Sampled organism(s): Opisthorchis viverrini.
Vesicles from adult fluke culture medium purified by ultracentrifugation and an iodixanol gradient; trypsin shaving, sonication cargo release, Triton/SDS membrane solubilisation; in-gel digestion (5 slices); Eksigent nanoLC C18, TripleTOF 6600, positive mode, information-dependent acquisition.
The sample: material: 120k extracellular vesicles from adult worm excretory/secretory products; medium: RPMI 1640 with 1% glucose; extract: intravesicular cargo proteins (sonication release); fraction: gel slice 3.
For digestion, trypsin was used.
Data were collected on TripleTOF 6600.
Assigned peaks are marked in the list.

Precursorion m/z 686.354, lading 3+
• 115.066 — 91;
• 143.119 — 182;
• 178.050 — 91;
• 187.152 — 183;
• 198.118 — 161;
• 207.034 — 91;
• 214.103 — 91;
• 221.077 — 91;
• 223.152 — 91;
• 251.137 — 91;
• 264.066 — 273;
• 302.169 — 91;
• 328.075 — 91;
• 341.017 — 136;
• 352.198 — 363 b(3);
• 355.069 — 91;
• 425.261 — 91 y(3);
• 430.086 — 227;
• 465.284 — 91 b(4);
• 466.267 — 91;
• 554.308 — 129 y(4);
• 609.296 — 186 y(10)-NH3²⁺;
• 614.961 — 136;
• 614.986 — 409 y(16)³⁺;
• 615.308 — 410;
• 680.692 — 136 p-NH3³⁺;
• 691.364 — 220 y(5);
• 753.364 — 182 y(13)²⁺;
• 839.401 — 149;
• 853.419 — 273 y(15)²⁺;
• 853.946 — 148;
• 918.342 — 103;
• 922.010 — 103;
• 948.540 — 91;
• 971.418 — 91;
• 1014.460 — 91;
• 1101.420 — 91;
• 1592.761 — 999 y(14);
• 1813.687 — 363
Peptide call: TLHLSGLTATDQQHEHIR, high
Modified residues: none
Explained intensity: 44%
Cleavages seen: 7 of 17
Source protein: Serpin domain-containing protein (T265_11935, A0A074YX56)
Residues: 62-79
Neutral mass: 2056.040 Da